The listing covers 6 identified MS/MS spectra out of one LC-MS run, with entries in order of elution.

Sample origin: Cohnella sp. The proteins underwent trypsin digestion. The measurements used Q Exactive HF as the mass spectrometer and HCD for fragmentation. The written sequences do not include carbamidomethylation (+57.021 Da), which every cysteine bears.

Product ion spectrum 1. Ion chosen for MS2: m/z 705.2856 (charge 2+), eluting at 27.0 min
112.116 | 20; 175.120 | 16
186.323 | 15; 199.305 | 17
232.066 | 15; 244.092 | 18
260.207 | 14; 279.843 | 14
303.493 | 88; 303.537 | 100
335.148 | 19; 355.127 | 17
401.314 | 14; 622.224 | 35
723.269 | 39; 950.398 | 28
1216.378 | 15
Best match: ENESNLTGDDCR (near certain)
Measured neutral mass: 1408.557 Da | Order not fixed by the main ion series: E1-N2, E3-S4, N5-L6, G8-D10
Peak annotations: y1 (175.120), b2 (244.092), y2 (335.148), b3-18 (355.127), y5 (622.224), y6 (723.269), y8 (950.398)

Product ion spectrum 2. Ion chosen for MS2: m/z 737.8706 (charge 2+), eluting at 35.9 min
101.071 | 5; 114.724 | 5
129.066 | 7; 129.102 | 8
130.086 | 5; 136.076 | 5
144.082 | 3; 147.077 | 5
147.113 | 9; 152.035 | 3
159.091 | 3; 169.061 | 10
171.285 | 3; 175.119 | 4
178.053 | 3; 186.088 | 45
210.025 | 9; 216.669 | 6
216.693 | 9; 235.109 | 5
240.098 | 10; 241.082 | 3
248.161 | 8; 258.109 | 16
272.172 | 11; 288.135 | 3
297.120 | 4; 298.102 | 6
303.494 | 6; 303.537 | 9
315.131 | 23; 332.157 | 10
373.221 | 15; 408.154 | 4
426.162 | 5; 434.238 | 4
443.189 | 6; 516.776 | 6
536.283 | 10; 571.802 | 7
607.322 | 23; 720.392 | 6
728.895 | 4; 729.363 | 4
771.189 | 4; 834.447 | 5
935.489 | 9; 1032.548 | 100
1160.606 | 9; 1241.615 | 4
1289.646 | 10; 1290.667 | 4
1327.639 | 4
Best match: GQEQPTNIAYTPR (near certain)
Measured neutral mass: 1473.727 Da | Order not fixed by the main ion series: G1-Q2, N7-I8
Peak annotations: Q immonium (101.071), Y immonium (136.076), b2-17 (169.061), y1 (175.119), b2 (186.088), int AY (235.109), int QE-18 (240.098), int QE (258.109), y2 (272.172), b3-18 (297.120), b3-17 (298.102), b3 (315.131), y3 (373.221), b4-17 (426.162), b4 (443.189), y9^2 (516.776), y4 (536.283), y10-18^2 (571.802), y5 (607.322), precursor-17^2 (729.363), y7 (834.447), y8 (935.489), y9 (1032.548), y10 (1160.606), y11 (1289.646)

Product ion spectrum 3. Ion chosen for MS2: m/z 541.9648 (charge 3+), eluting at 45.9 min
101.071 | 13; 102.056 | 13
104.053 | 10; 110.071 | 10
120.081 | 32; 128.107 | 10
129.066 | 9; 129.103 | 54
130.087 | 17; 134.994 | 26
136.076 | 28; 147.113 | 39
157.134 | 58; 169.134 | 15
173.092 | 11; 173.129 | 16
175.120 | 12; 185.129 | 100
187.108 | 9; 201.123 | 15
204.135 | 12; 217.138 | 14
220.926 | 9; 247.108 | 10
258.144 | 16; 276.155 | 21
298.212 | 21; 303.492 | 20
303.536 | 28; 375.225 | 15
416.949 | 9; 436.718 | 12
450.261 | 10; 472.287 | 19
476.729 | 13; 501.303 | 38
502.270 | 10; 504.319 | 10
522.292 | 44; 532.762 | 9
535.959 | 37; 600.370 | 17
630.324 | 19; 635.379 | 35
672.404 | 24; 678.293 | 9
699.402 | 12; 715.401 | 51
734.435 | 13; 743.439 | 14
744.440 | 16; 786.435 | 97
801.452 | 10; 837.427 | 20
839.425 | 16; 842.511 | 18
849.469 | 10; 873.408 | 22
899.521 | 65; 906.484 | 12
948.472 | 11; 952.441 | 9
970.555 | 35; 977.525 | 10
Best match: QYKVQAGDVIFVEK (near certain)
Measured neutral mass: 1622.873 Da | Order not fixed by the main ion series: Q1-Q5
Peak annotations: a1 (101.071), E immonium (102.056), F immonium (120.081), y1-18 (129.103), y1-17 (130.087), Y immonium (136.076), y1 (147.113), y2-18 (258.144), y2 (276.155), y3 (375.225), b8-18^2 (436.718), b4-17 (502.270), y4 (522.292), precursor-18^3 (535.959), b5-17 (630.324), y5 (635.379), y6 (734.435), y7 (849.469), b8-17 (873.408), y8 (906.484), y9 (977.525)

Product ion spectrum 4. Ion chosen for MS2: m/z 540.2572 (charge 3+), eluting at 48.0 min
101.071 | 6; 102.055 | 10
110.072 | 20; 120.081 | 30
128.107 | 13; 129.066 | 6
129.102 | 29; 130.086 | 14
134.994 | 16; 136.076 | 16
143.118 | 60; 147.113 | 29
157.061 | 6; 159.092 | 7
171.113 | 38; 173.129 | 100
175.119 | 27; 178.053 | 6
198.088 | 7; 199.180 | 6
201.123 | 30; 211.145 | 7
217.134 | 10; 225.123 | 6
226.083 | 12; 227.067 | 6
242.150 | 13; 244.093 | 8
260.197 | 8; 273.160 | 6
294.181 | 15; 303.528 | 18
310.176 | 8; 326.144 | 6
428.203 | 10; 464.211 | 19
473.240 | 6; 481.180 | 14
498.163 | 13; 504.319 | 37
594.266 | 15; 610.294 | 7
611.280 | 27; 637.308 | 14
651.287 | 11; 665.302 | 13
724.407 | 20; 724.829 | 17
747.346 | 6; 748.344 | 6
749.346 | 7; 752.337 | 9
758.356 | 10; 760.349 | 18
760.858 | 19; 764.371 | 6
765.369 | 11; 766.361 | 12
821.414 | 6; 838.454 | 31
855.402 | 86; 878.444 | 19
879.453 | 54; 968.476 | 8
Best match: VANDNHLPFFSSDR (near certain)
Measured neutral mass: 1617.750 Da | Order not fixed by the main ion series: N3-D4, N5-H6
Peak annotations: H immonium (110.072), F immonium (120.081), a2 (143.118), b2 (171.113), y1 (175.119), b6^2 (326.144), y7^2 (428.203), y4 (464.211), int NDNH (481.180), y10^2 (610.294), y5 (611.280), b6 (651.287), b12^2 (665.302), y12^2 (724.829), b7-17 (747.346), y6 (758.356), y13^2 (760.349), b7 (764.371), y7 (855.402), y8 (968.476)

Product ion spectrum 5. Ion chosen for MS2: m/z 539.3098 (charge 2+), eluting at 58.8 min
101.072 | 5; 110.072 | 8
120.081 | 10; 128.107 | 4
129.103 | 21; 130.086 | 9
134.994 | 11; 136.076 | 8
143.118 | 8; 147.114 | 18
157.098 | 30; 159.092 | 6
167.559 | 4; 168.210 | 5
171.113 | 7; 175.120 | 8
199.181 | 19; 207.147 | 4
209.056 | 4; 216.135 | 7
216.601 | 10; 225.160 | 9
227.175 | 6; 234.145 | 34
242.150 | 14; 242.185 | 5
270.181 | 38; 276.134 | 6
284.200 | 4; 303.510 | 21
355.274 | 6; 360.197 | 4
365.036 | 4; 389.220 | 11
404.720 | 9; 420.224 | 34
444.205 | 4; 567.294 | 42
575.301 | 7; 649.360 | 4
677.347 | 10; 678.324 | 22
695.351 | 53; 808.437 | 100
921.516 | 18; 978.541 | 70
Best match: VGILQFWSK (near certain)
Measured neutral mass: 1076.605 Da | Order not fixed by the main ion series: none
Peak annotations: Q immonium (101.072), F immonium (120.081), a2 (129.103), y1-17 (130.086), int GI-28 (143.118), y1 (147.114), b2 (157.098), W immonium (159.092), int GI (171.113), int IL-28 (199.181), y2-18 (216.135), int IL (227.175), y2 (234.145), int LQ (242.150), a3 (242.185), b3 (270.181), int QF (276.134), int LQF (389.220), y6^2 (404.720), y3 (420.224), y4 (567.294), int LQFW (575.301), y5-18 (677.347), y5-17 (678.324), y5 (695.351), y6 (808.437), y7 (921.516), y8 (978.541)

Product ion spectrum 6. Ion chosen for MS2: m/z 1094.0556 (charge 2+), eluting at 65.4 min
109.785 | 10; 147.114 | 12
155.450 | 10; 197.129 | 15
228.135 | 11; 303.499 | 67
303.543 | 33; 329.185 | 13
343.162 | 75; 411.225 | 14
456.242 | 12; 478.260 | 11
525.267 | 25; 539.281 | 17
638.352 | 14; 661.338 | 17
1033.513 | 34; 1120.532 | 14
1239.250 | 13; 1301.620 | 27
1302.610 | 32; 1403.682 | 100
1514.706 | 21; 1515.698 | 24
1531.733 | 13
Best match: LNDITVQPWSPFQYGFFK (near certain)
Measured neutral mass: 2186.097 Da | Order not fixed by the main ion series: L1-N2, T5-V6, P8-W9, P11-Q13, Y14-F17
Peak annotations: y1 (147.114), b2 (228.135), int TVQ (329.185), b3 (343.162), b4 (456.242), b5-18 (539.281), b6-18 (638.352), y5 (661.338), y8 (1033.513), y9 (1120.532), y11 (1403.682), y12-17 (1514.706), y12-17 isotope (1515.698), y12 (1531.733)